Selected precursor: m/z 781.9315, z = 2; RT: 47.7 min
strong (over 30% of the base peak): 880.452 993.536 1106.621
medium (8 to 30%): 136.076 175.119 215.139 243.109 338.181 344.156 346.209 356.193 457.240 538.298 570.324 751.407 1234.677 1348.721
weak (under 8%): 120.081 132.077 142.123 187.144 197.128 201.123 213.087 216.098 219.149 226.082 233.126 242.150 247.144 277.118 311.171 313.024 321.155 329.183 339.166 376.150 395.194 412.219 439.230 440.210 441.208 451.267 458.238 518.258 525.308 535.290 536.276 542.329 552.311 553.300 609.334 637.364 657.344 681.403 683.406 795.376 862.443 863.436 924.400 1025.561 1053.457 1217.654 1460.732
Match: LTNQLIENVSIYR (99%)
Mods: none; Formula: C69H115N19O22; Calculated mass: 1561.8464 Da; Precursor error: +1.3 ppm; Bond coverage: 11 of 12; Source protein: Low density lipoprotein receptor adapter protein 1 (LDLRAP1, Q5SW96); Residues: 103-115; Neutral mass: 1561.848 Da
Assignments: 136.08 = Imm-Y; 175.12 = y_1; 187.14 = a_2; 197.13 = b_2-H2O; 201.12 = int(SI); 215.14 = b_2; 216.10 = int(TN); 242.15 = int(QL); 243.11 = int(NQ); 311.17 = b_3-H2O; 321.16 = y_2-NH3; 329.18 = b_3; 338.18 = y_2; 344.16 = int(TNQ); 356.19 = int(NQL); 439.23 = b_4-H2O; 440.21 = b_4-NH3; 451.27 = y_3; 457.24 = b_4; 538.30 = y_4; 542.33 = a_5; 552.31 = b_5-H2O; 553.30 = b_5-NH3; 570.32 = b_5; 609.33 = y_10-NH3^2; 637.36 = y_5; 683.41 = b_6; 751.41 = y_6; 862.44 = y_7-H2O; 880.45 = y_7; 993.54 = y_8; 1025.56 = b_9; 1106.62 = y_9; 1217.65 = y_10-NH3; 1234.68 = y_10; 1348.72 = y_11

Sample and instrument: The specimen is from Homo sapiens. Spectra were acquired by HCD fragmentation.